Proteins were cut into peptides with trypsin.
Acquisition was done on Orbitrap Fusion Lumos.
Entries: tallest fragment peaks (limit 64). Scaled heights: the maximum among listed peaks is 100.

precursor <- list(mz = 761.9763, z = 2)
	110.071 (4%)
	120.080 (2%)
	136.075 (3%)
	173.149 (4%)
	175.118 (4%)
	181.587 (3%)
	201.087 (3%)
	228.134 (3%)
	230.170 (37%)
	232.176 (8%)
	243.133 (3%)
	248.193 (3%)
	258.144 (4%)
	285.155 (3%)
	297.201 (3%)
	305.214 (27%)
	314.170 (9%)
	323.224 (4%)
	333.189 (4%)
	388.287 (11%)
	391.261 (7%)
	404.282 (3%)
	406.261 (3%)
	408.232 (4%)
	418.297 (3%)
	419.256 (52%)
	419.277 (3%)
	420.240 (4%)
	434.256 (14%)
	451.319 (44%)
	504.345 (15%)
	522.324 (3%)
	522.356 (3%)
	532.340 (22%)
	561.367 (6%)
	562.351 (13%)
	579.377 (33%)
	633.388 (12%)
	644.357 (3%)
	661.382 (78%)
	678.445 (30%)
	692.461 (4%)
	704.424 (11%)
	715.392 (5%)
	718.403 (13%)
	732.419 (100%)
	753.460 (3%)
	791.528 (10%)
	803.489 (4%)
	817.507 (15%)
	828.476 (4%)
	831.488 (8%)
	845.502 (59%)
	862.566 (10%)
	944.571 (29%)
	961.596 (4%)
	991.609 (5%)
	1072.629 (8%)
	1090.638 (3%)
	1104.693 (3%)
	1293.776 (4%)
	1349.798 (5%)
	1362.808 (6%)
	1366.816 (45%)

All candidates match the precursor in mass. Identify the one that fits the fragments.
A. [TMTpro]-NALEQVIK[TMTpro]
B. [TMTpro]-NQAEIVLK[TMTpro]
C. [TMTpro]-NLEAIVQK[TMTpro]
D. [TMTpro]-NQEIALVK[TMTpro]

Option: C; peptide: [TMTpro]-NLEAIVQK[TMTpro]. Matched b and y ions: 6 for A, 4 for B, 14 for C and 4 for D.

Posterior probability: 0.99
Fragment annotation: 201.087 is int(EA), 228.134 is int(VQ), 243.133 is int(LE), 305.214 is tag ion, 314.170 is int(LEA), 391.261 is a1, 419.256 is b1, 451.319 is y1, 504.345 is a2, 532.340 is b2, 561.367 is y2-H2O, 562.351 is y2-NH3, 579.377 is y2, 633.388 is a3, 644.357 is b3-NH3, 661.382 is b3, 678.445 is y3, 704.424 is a4, 715.392 is b4-NH3, 732.419 is b4, 753.460 is prec-NH3 2+, 791.528 is y4, 817.507 is a5, 828.476 is b5-NH3, 845.502 is b5, 862.566 is y5, 944.571 is b6, 991.609 is y6, 1072.629 is b7, 1104.693 is y7